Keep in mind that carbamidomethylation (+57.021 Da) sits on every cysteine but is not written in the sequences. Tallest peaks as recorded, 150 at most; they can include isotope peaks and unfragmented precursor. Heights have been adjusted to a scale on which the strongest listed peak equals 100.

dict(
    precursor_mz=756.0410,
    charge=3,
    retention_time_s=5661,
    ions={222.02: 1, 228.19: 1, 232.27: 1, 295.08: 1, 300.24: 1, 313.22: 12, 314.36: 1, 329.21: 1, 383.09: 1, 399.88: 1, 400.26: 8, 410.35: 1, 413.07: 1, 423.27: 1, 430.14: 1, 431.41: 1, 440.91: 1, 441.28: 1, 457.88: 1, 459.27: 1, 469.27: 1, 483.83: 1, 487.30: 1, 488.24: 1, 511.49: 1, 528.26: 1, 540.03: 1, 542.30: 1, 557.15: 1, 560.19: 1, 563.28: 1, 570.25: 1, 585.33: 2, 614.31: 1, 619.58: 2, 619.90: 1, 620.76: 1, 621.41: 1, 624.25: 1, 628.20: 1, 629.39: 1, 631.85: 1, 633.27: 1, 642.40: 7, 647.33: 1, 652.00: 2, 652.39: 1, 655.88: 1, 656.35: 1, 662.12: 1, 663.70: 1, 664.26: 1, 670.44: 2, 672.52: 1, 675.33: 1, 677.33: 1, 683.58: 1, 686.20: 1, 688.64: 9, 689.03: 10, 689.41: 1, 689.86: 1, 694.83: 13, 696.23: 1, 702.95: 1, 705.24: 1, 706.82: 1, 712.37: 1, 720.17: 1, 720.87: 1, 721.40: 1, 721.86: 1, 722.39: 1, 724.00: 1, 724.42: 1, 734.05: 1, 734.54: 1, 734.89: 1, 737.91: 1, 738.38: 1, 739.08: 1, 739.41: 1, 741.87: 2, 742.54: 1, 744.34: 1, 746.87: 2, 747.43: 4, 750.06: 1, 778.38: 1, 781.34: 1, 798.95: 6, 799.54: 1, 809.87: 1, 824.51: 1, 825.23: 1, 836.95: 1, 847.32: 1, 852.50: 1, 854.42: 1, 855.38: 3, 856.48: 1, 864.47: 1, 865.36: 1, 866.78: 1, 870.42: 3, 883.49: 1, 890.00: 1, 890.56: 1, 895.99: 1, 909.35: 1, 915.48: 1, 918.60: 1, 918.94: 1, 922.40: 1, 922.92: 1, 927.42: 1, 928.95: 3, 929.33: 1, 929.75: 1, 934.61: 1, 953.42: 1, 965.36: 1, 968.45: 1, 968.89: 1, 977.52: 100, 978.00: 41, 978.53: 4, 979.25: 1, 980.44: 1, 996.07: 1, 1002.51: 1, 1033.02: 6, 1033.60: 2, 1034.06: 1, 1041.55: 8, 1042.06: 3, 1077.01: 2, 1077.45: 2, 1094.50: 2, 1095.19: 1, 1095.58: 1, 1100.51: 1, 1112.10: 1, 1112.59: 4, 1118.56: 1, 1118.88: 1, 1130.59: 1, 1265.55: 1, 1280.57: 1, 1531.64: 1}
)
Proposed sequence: LAQPFINELTEADKGTDFEK
Estimated probability: 90%
Mods: none
Theoretical neutral mass: 2265.1165 Da
Precursor mass error: -6.8 ppm
Intensity explained: 49%
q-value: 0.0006
Source protein: ABC1 atypical kinase-like domain-containing protein (AB1Y20_015845, A0AB34JZP6)
Location: 594-613
Organism: Prymnesium parvum
Measured neutral mass: 2265.101 Da
Residues the ladder does not order: N7-K20
Assigned peaks: y17^2 977.52; y18^3 694.83; b3 313.22; y18-H2O^3 688.64; y18^2 1041.55; a6 642.40; y14^2 798.95; y15^2 855.38; y16^2 928.95; y17^3 652.00; y19^2 1077.01

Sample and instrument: The sample under study is from Prymnesium parvum. Recorded for this sample: strain: 12B1; material: lyophilized cell pellet; extract: tryptic peptides (urea/SDS lysate). Digest: trypsin. Fragmentation by CID; spectra measured on Orbitrap Fusion. Fragment masses are of low resolution, good to about 0.5 m/z.